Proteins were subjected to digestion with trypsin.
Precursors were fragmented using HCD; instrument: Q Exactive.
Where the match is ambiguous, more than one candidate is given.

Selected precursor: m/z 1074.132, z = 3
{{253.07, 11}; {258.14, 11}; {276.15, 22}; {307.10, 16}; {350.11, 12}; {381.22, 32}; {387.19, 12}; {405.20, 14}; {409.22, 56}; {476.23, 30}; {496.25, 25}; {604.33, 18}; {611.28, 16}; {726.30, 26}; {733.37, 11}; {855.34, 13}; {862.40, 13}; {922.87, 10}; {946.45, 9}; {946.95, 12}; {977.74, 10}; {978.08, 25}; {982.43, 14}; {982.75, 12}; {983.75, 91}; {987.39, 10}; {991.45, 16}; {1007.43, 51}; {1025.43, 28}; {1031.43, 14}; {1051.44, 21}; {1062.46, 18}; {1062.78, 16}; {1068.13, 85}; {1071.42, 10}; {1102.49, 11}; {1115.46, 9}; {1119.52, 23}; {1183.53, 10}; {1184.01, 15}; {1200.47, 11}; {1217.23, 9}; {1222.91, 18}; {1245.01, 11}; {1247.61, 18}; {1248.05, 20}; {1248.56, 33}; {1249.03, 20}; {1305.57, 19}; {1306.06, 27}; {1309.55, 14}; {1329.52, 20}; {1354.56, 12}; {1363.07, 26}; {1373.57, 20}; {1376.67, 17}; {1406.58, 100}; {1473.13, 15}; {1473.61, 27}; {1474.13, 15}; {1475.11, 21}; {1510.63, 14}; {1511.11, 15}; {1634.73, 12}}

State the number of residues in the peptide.
Residue count: 27.

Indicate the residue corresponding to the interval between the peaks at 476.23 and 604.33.
Delta = 128.10; match: lysine (K) (residue mass 128.09).

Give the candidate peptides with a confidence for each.
1. SLAHSDDESEEEKEEEEKQEEEKAEEK (0.99)

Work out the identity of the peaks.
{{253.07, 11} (unknown); {258.14, 11} (y2-18); {276.15, 22} (y2); {307.10, 16} (unknown); {350.11, 12} (unknown); {381.22, 32} (a4); {387.19, 12} (y3-18); {405.20, 14} (y3); {409.22, 56} (b4); {476.23, 30} (y4); {496.25, 25} (b5); {604.33, 18} (y5); {611.28, 16} (b6); {726.30, 26} (b7); {733.37, 11} (y6); {855.34, 13} (b8); {862.40, 13} (y7); {922.87, 10} (b16^2+); {946.45, 9} (y15^2+); {946.95, 12} (y15^2+ isotope); {977.74, 10} (unknown); {978.08, 25} (unknown); {982.43, 14} (unknown); {982.75, 12} (unknown); {983.75, 91} (y24^3+); {987.39, 10} (b17^2+); {991.45, 16} (y8); {1007.43, 51} (y25^3+); {1025.43, 28} (unknown); {1031.43, 14} (unknown); {1051.44, 21} (b18^2+); {1062.46, 18} (unknown); {1062.78, 16} (unknown); {1068.13, 85} (prec-18^3+); {1071.42, 10} (b10); {1102.49, 11} (y9-17); {1115.46, 9} (b19^2+); {1119.52, 23} (y9); {1183.53, 10} (y19^2+); {1184.01, 15} (unknown); {1200.47, 11} (b11); {1217.23, 9} (unknown); {1222.91, 18} (unknown); {1245.01, 11} (unknown); {1247.61, 18} (y10); {1248.05, 20} (y20^2+); {1248.56, 33} (y20^2+ isotope); {1249.03, 20} (unknown); {1305.57, 19} (y21^2+); {1306.06, 27} (unknown); {1309.55, 14} (unknown); {1329.52, 20} (b12); {1354.56, 12} (y22-17^2+); {1363.07, 26} (y22^2+); {1373.57, 20} (unknown); {1376.67, 17} (y11); {1406.58, 100} (y23^2+); {1473.13, 15} (b25^2+); {1473.61, 27} (unknown); {1474.13, 15} (unknown); {1475.11, 21} (y24^2+); {1510.63, 14} (y25^2+); {1511.11, 15} (unknown); {1634.73, 12} (y13)}